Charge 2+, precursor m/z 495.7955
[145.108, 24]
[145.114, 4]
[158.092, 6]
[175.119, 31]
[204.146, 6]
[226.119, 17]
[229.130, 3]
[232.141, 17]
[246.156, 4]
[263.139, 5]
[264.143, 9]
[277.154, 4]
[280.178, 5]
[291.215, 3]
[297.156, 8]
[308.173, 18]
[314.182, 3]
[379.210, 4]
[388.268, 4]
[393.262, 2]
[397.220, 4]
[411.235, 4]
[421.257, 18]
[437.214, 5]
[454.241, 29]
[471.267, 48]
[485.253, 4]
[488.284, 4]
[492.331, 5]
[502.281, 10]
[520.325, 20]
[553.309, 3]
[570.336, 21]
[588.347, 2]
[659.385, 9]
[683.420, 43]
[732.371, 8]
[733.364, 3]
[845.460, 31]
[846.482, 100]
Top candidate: [iTRAQ4plex]-YLVPQAR, secure
Mods: an iTRAQ 4-plex tag on the N-terminus; Formula: C43[13C]3H75N12[15N]O11; Bond coverage: 5 of 6; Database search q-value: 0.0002; Protein: Lon protease homolog, mitochondrial (Lonp1, Q8CGK3); Position in protein: 662-668; Species: Mus musculus
Peaks accounted for: cleaved tag = 145.108 | y1-NH3 = 158.092 | y1 = 175.119 | internal PQ = 226.119 | y2-NH3 = 229.130 | y2 = 246.156 | a1 = 280.178 | internal PQA = 297.156 | b1 = 308.173 | a2 = 393.262 | b2 = 421.257 | y4-NH3 = 454.241 | y4 = 471.267 | a3 = 492.331 | b3 = 520.325 | y5-NH3 = 553.309 | y5 = 570.336 | y6 = 683.420

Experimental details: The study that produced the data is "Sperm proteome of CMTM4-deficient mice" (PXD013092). Species: Mus musculus. Conditions of this sample: material: sperm; itraq mix: Cmtm4 knockout and wild type. Digestion of the proteins employed trypsin. Instrument used: Q Exactive.